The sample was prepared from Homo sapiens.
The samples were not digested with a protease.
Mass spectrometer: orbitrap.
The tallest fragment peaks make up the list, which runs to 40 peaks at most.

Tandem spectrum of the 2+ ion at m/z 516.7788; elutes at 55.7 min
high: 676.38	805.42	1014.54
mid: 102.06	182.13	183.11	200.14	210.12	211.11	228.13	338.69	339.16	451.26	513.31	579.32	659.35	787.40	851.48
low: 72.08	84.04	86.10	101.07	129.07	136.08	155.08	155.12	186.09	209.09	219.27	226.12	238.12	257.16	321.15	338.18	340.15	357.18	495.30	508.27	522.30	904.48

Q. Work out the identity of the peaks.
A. 338.18 y2, 451.26 y3, 522.30 y4, 579.32 y5, 676.38 y6, 338.69 y6^2, 805.42 y7, 904.48 y8, 228.13 b2, 357.18 b3, 851.48 b8, 321.15 y2-NH3, 659.35 y6-NH3, 787.40 y7-H2O, 210.12 b2-H2O, 211.11 b2-NH3, 340.15 b3-NH3, 101.07 a1, 200.14 a2, 129.07 internal-GA, 155.08 internal-PG, 226.12 internal-PGA, 495.30 internal-PGALR, 72.08 V immonium, 84.04 E-H2O immonium, 86.10 L/I immonium, 102.06 E immonium, 136.08 Y immonium

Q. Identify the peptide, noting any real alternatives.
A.
* QVEPGALRY | 0.99

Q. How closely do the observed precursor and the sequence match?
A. Error +3.0 ppm vs. calculated m/z 516.7773.

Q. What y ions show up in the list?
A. y2, y3, y4, y5, y6, y7 and y8.

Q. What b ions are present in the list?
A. b2, b3 and b8.

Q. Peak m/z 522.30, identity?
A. The ion y4 gives the peak at m/z 522.30; it corresponds to the last 4 residues (ALRY), charge 1+.